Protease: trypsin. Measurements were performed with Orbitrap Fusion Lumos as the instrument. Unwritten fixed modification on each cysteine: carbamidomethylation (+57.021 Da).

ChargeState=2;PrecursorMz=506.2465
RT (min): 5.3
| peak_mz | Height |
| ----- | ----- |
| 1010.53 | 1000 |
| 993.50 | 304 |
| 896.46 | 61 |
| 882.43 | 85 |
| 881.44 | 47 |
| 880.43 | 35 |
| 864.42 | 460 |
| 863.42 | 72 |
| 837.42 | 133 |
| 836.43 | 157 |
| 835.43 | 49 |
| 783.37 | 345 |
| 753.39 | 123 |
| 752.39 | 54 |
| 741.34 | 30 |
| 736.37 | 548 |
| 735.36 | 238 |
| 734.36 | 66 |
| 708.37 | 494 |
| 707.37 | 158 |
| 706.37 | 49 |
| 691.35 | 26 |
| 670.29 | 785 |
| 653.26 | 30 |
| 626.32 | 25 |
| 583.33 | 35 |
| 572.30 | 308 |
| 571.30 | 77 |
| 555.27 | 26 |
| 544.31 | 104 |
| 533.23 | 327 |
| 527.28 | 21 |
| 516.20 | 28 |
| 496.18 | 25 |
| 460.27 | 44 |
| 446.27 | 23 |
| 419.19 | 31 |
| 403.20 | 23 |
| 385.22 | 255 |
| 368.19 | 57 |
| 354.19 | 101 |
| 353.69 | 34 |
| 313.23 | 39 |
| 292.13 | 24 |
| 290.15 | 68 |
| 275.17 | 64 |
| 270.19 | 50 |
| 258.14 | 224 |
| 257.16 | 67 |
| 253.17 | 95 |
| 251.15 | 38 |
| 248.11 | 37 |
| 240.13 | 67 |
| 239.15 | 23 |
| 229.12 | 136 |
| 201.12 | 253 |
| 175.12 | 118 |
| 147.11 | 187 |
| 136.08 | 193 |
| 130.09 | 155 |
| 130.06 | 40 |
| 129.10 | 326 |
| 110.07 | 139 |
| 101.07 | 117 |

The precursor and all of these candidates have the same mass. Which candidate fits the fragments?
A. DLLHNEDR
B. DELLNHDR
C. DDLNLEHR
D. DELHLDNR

Best fit: A

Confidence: 99%
Annotated peaks:
y1 +R 175.12
y2 +D 290.15
y3 +E 419.19
y4 +N 533.23
y5 +H 670.29
y6 +L 783.37
y7 +L 896.46
b2 +DL 229.12
b4++ +LH 240.13
y4-NH3 516.20
y5-NH3 653.26
a2 201.12
int HNED 496.18
imm H 110.07